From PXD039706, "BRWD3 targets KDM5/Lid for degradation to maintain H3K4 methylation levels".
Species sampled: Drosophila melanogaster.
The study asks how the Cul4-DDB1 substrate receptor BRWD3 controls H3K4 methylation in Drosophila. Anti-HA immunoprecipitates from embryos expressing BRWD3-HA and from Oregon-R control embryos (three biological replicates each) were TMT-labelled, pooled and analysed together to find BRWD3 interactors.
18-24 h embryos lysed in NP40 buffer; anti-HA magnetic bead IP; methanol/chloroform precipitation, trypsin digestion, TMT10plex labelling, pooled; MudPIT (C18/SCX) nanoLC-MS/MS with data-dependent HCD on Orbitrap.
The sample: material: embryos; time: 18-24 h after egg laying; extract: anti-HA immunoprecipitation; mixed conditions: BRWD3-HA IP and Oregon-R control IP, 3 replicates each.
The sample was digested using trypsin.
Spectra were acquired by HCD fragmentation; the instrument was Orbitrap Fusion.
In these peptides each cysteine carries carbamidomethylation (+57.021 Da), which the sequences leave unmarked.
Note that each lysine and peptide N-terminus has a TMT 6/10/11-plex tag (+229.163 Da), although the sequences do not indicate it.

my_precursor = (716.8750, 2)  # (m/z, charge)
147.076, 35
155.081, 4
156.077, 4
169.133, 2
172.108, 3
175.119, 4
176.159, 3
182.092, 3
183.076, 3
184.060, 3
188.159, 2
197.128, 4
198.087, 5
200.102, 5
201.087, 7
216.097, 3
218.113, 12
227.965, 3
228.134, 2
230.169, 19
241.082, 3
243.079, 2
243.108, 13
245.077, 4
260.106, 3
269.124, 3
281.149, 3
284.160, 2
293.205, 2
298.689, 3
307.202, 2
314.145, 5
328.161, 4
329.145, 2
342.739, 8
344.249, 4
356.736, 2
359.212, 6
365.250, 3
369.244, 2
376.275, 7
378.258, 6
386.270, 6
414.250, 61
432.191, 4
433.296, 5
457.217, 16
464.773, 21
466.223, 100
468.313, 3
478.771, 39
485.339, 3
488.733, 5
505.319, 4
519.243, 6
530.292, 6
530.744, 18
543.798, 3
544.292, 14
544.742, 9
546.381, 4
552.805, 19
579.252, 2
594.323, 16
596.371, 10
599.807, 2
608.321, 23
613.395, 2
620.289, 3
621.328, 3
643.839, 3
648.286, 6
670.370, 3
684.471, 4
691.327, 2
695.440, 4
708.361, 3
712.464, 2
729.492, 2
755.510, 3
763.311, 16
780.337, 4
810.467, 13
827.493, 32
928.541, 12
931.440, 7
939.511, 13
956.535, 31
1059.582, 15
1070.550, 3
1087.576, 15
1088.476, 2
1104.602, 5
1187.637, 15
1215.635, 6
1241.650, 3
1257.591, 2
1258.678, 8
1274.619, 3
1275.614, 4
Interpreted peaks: {"y1 +Q": 147.076, "y2 +A": 218.113, "b1 +R": 386.270, "b2 +V": 485.339, "b3 +Q": 613.395, "b4 +V": 712.464, "b5 +D": 827.493, "b5^2+": 414.250, "b6 +E": 956.535, "b6^2+": 478.771, "b7 +M": 1087.576, "b7^2+": 544.292, "b8 +Q": 1215.635, "b8^2+": 608.321, "b9^2+ +A": 643.839, "y2-H2O": 200.102, "y2-NH3": 201.087, "y3-H2O": 328.161, "y3-NH3": 329.145, "b2-NH3": 468.313, "b3-NH3": 596.371, "b4-NH3": 695.440, "b5-NH3": 810.467, "b6-NH3": 939.511, "b7-NH3": 1070.550, "b8-NH3^2+": 599.807, "a4": 684.471, "a6": 928.541, "a7": 1059.582, "a8": 1187.637, "precursor-NH3^2+": 708.361, "intact tag": 230.169}
Likeliest peptide: RVQVDEMQAQ
Chance of being right: 99%
PTMs: only the fixed ones | Calculated mass: 1431.7343 Da | Precursor mass error: +0.8 ppm | Matched intensity: 48% | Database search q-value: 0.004 | Precursor neutral mass: 1431.735 Da